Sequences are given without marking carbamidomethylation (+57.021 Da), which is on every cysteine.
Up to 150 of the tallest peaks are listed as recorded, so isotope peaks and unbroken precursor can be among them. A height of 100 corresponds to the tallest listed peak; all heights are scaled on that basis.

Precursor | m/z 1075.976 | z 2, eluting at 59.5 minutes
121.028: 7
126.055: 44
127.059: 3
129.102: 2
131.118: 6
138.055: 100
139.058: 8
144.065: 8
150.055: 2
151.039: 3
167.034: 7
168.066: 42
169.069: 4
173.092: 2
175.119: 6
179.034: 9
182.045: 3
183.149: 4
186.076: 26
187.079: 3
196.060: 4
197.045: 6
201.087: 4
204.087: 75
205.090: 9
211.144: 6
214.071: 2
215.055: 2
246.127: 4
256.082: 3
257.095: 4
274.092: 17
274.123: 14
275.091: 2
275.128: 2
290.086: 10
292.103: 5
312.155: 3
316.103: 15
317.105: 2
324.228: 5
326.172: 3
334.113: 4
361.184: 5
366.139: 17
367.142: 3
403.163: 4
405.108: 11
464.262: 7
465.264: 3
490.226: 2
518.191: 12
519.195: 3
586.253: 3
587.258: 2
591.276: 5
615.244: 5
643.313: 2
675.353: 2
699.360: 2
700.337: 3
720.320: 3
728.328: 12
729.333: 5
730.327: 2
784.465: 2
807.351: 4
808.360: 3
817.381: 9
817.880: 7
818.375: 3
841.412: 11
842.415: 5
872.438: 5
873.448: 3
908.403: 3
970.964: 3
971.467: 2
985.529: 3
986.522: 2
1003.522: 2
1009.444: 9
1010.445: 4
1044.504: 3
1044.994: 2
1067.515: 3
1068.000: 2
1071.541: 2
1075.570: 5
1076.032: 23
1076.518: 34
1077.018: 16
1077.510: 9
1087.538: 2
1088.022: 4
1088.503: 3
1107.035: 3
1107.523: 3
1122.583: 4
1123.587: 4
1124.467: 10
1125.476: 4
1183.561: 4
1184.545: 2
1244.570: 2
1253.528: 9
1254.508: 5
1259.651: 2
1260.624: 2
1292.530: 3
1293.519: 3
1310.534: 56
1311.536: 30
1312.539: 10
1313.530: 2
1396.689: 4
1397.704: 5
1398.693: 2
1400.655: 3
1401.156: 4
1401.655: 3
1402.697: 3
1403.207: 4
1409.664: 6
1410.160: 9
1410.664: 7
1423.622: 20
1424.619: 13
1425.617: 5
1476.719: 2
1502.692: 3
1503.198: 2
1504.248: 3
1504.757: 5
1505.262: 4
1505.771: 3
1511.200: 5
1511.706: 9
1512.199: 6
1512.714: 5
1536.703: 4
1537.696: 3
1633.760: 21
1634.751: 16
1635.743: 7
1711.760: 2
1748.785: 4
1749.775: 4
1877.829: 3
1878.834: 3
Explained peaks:
  361.184 y3
  490.226 y4
  591.276 y5
  720.320 y6
  807.351 y7
  908.403 y8
  1009.444 y9
  1124.467 y10
  1253.528 y11
  1310.534 y12
  1423.622 y13
  1536.703 y14
  1633.760 y15
  817.381 y15++
  1748.785 y16
  1877.829 y17
  274.123 b2
  403.163 b3
  518.191 b4
  615.244 b5
  728.328 b6
  841.412 b7
  1292.530 y12-H2O
  246.127 a2
  700.337 a6
  324.228 int. PLL
  326.172 int. DPL
  405.108 int. CED
  275.128 b2 isotope
  519.195 b4 isotope
  729.333 b6 isotope
  808.360 y7 isotope
  817.880 y15++ isotope
  818.375 y15++ 2nd isotope
  842.415 b7 isotope
  1010.445 y9 isotope
  1125.476 y10 isotope
  1311.536 y12 isotope
  1312.539 y12 2nd isotope
  1424.619 y13 isotope
  1425.617 y13 2nd isotope
  1537.696 y14 isotope
  1634.751 y15 isotope
  1635.743 y15 2nd isotope
  1749.775 y16 isotope
  1878.834 y17 isotope
Shortlist: {"LCEDPLLGEDTTSETEGRE": "99%"}
Calculated monoisotopic mass: 2149.9321 Da; Explained intensity: 33%; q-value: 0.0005; From protein: Prothrombin (f2, A0A8C4GZK5); Position in protein: 288-306; Taxon: Dicentrarchus labrax; Precursor neutral mass: 2149.937 Da; Order not shown by the fragments: L1-C2, G17-E19

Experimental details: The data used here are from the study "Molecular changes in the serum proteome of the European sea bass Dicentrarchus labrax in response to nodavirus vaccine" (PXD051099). organism=Dicentrarchus labrax. Experimental condition: material: blood serum. Proteins were proteolysed with trypsin. The peptides were measured on Orbitrap Exploris 480.